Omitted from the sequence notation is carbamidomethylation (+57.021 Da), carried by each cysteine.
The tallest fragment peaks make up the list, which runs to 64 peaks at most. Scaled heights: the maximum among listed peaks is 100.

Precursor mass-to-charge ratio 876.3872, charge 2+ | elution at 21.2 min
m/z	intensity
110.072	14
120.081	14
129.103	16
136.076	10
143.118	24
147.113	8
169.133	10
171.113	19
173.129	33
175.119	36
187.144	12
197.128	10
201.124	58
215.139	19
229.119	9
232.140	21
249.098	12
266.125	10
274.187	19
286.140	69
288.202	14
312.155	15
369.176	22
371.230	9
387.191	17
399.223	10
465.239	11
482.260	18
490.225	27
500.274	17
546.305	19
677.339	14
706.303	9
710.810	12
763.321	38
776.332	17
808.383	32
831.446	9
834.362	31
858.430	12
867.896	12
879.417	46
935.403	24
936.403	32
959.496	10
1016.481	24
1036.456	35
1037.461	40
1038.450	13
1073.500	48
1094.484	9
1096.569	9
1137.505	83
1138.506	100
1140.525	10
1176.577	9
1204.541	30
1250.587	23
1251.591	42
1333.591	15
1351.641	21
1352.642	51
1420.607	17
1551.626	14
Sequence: TVMSEMGHAMMGSGVAR (near certain, 99%)
Protein: Cell division protein FtsZ (ftsZ, Q9KPH1)
Residues: 216-232
Order not fixed by the main ion series: T1-V2, G12-A16
Matched peaks: 110.072 Imm-H; 173.129 a2; 175.119 y1; 201.124 b2; 266.125 internal GHA; 546.305 y6; 677.339 y7; 710.810 y14++; 776.332 y15++; 808.383 y8; 879.417 y9; 1016.481 y10; 1073.500 y11; 1204.541 y12; 1333.591 y13; 1420.607 y14
Probable second peptide in the scan: GLDITITTTAGTDEEGR, 2+, precursor 875.43. Ions: 171.113 b2; 232.140 y2; 286.140 b3; 399.223 b4; 490.225 y4; 500.274 b5; 706.303 y6; 763.321 y7; 834.362 y8; 935.403 y9; 1036.456 y10; 1137.505 y11; 1250.587 y12; 1351.641 y13

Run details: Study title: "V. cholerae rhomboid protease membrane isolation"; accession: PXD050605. Organism: Vibrio cholerae O1 biovar El Tor str. N16961. Recorded for this sample: strain: N16961; material: membrane fraction; fraction: gel band 10. The digest was prepared with trypsin. MS used: Orbitrap Fusion Lumos.